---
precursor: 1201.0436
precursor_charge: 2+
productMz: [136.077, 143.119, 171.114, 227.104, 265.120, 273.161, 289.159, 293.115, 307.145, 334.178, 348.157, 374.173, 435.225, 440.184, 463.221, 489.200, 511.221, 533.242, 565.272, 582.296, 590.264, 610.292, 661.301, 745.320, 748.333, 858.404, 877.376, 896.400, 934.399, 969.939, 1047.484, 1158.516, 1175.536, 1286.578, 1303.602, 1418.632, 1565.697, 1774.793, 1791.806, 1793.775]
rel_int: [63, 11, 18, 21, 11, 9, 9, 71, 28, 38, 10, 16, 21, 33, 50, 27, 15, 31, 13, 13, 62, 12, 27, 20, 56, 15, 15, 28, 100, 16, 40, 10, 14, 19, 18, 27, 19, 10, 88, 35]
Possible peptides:
* AVYEFPEFDQQIGESAGPEC(cam)K: 0.99
Modifications: carbamidomethylation on C20
Calculated monoisotopic mass: 2400.0580 Da
Intensity explained: 90%
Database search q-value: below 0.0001
Observed mass: 2400.073 Da
Explained peaks: 136.077 imm Y, 143.119 a2+, 171.114 b2+, 227.104 internal-PE, 265.120 internal-YE-CO, 293.115 internal-YE, 307.145 y2+, 334.178 b3+, 374.173 internal-EFP, 435.225 a4+, 440.184 internal-YEF, 463.221 b4+, 489.200 internal-PEFD, 533.242 y4+, 582.296 a5+, 590.264 y5+, 610.292 b5+, 661.301 y6+, 745.320 internal-PEFDQQ, 748.333 y7+, 877.376 y8+, 896.400 y16++, 934.399 y9+, 969.939 y17++, 1047.484 y10+, 1158.516 y11-NH3+, 1175.536 y11+, 1286.578 y12-NH3+, 1303.602 y12+, 1418.632 y13+, 1565.697 y14+, 1791.806 y16+

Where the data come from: The sample material stems from Arabidopsis thaliana. Sample details: strain: Col-0; genotype: wild type; material: seedlings (cotyledons); treatment: lincomycin; time: 6 days after sowing; extract: soluble protein fraction. Protein digestion was performed with trypsin. Which instrument? Q Exactive.